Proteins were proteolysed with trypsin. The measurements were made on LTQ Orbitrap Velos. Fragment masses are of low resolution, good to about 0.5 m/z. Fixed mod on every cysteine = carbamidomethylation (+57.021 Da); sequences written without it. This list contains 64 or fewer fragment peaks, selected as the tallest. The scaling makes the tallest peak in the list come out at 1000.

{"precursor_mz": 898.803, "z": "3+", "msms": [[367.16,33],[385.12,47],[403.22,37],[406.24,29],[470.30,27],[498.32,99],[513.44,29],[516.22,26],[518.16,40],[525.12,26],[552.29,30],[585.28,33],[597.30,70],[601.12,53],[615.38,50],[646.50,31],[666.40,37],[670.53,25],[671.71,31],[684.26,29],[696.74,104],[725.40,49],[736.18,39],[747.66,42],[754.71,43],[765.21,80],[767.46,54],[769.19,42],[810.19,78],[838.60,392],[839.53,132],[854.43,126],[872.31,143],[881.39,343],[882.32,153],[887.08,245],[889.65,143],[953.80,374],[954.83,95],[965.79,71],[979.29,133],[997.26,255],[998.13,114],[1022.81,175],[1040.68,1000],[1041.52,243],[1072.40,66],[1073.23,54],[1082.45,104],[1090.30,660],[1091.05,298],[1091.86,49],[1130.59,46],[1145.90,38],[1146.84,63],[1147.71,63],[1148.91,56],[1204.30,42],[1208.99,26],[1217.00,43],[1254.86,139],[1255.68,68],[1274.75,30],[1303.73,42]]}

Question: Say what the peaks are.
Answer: y6 725.40; y12++ 696.74; y14++ 810.19; y15++ 838.60; y17++ 953.80; y18++ 997.26; y19++ 1040.68; y20++ 1090.30; y21++ 1146.84; y23++ 1254.86; b4 403.22; b5 516.22; b6 615.38; b13 1303.73; b4-H2O 385.12; b5-H2O 498.32; b6-H2O 597.30; b7-H2O 684.26; b9-H2O 872.31; b15-H2O++ or y21+++ 765.21

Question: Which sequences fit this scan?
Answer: SVTDIVSSTEGNLEDLPLVLHSVNR
Est. probability: 0.99

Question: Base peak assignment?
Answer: m/z 1040.68 corresponds to y19++, i.e. the last 19 residues (SSTEGNLEDLPLVLHSVNR), charge 2+.

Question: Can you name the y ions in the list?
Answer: y6, y12, y14, y15, y17, y18, y19, y20, y21 and y23.